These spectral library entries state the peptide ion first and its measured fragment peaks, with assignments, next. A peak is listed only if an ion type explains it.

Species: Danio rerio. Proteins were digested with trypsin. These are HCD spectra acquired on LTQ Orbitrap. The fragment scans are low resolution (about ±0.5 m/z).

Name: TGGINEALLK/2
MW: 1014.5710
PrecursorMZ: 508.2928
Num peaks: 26
130.3 8 y(1)-NH3
131.3 20 a(2)
147.3 24 y(1)
159.2 48 b(2)
216.3 47 b(3)
260.3 21 y(2)
301.3 32 a(4)
329.3 6 b(4)
373.4 14 y(3)
401.0 6 y(7)(2+)
444.4 19 y(4)
499.5 17 prec-H2O(2+)
573.4 16 y(5)
625.3 4 b(7)-H2O
626.3 5 b(7)-NH3
670.4 6 y(6)-NH3
687.5 100 y(6)
688.4 35 y(6)+i
738.4 4 b(8)-H2O
756.4 3 b(8)
800.5 18 y(7)
801.5 9 y(7)+i
857.5 61 y(8)
858.5 30 y(8)+i
914.5 51 y(9)
915.5 26 y(9)+i
Estimated confidence: very strong, 99%

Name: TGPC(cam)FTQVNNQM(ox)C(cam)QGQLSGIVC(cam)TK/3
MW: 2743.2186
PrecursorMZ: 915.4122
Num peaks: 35
147.2 9 y(1)
230.1 12 y(2)-H2O
248.1 22 y(2)
390.3 13 y(3)-H2O
408.1 81 y(3)
409.2 21 y(3)+i
507.3 47 y(4)
508.4 19 y(4)+i
545.3 11 b(5)-H2O
563.1 24 b(5)
620.4 17 y(5)
646.3 19 b(6)-H2O
664.3 19 b(6)
677.4 48 y(6)
764.3 100 y(7)
765.3 25 y(7)+i
774.2 35 b(7)-H2O
792.3 24 b(7)
793.5 13 b(7)+i
874.4 23 b(8)-NH3
877.4 69 y(8)
878.6 20 y(8)+i
891.5 55 b(8)
988.6 20 y(9)-NH3 or b(9)-NH3
1005.4 40 y(9) or b(9)
1062.6 84 y(10)
1063.6 27 y(10)+i
1173.6 9 y(11)-NH3
1190.6 13 y(11)
1230.5 9 b(11)-NH3
1247.4 16 b(11)
1350.7 34 y(12)
1351.6 14 y(12)+i
1394.6 10 b(12)
1497.7 15 y(13)
Estimated confidence: very strong, 99%

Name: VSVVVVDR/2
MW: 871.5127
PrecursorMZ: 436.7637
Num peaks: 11
175.1 100 y(1)
187.1 47 b(2)
286.2 56 b(3)
389.1 18 y(3)
488.3 68 y(4)
489.3 13 y(4)+i
587.4 41 y(5)
588.4 14 y(5)+i
686.5 11 y(6)
773.4 50 y(7)
774.2 8 y(7)+i
Estimated confidence: very strong, 99%

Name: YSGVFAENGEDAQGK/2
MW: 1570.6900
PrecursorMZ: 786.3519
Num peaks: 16
129.2 12 y(1)-H2O
204.2 15 y(2)
251.1 21 b(2)
290.2 34 b(3)-H2O
308.2 28 b(3)
379.2 86 a(4)
403.3 21 y(4)
407.1 19 b(4)
625.3 25 b(6)
777.5 32 prec-H2O(2+)
818.3 21 y(8)
947.4 50 y(9)
1018.4 37 y(10)
1019.3 12 y(10)+i
1148.5 12 y(11)-NH3
1165.5 100 y(11)
Estimated confidence: very strong, 99%